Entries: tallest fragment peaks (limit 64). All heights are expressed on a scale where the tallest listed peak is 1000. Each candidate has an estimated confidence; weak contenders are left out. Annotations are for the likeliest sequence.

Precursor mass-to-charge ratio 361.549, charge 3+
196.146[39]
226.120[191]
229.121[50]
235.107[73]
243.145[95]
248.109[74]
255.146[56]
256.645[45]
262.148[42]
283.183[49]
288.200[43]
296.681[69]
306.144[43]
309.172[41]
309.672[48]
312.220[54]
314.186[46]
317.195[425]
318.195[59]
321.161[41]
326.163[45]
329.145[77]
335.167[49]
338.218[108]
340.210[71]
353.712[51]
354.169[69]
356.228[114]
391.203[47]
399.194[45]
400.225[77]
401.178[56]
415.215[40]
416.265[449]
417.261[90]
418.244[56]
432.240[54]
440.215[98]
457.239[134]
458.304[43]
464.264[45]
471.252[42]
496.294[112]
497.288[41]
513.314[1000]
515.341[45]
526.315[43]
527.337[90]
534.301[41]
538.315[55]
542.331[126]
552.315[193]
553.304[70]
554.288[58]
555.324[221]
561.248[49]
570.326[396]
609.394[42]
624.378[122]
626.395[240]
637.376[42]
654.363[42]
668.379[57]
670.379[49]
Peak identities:
  317.195 y3
  416.265 y4
  513.314 y5
  626.395 y6
  329.145 b3
  457.239 b4
  229.121 b4++
  570.326 b5
  496.294 y5-NH3
  440.215 b4-NH3
  552.315 b5-H2O
  553.304 b5-NH3
  542.331 a5
  243.145 int NK
  356.228 int NKL
Best candidate: DVNKLPVAAR (confidence 0.99)
Mods: none | Formula: C47H83N15O14 | Calculated mass: 1081.6244 Da

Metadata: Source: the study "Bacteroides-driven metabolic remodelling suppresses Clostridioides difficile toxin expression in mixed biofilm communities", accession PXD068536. The sample was sourced from Phocaeicola dorei CL02T00C15. Sample conditions: strain: CL02T00C15; medium: SAB+ broth. The peptides come from proteins digested with trypsin. Source instrument: timsTOF Pro.